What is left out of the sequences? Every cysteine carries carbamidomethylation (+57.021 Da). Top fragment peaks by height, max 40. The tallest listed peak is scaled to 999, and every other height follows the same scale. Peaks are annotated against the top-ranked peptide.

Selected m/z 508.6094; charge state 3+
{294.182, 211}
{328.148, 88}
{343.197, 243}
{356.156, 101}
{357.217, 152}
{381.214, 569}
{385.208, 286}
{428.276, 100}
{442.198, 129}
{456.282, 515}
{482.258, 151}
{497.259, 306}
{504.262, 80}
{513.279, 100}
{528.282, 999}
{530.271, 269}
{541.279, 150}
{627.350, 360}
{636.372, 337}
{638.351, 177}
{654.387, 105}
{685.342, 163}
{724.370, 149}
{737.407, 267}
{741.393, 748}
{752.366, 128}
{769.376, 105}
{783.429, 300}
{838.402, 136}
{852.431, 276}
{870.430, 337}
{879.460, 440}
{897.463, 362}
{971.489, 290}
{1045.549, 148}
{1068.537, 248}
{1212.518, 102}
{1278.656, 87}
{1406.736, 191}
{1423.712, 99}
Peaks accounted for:
- 294.18: y2
- 381.21: y3
- 528.28: y4
- 627.35: y5
- 741.39: y6
- 870.43: y7
- 971.49: y8
- 1068.54: y9
- 343.20: b3
- 456.28: b4
- 654.39: b6
- 783.43: b7
- 897.46: b8
- 724.37: y6-NH3
- 852.43: y7-H2O
- 1406.74: y12-H2O
- 636.37: b6-H2O
- 879.46: b8-H2O
- 328.15: int PTE
Possible peptides:
#1 VKDLPTENVFSFK | 0.99
Modified residues: none
Elemental formula: C71H110N16O21
Explained intensity: 68%
Backbone bonds with an ion: 9 of 12
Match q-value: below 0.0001
Protein: Phosphate ABC transporter substrate-binding protein, PhoT family (SAMN05444388_1118, A0A1M7ESP7)
Protein positions: 171-183
Organism: Flavobacterium johnsoniae

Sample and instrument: The specimen is from Flavobacterium johnsoniae. The protein sample was treated with trypsin for digestion. MS instrument: timsTOF Pro.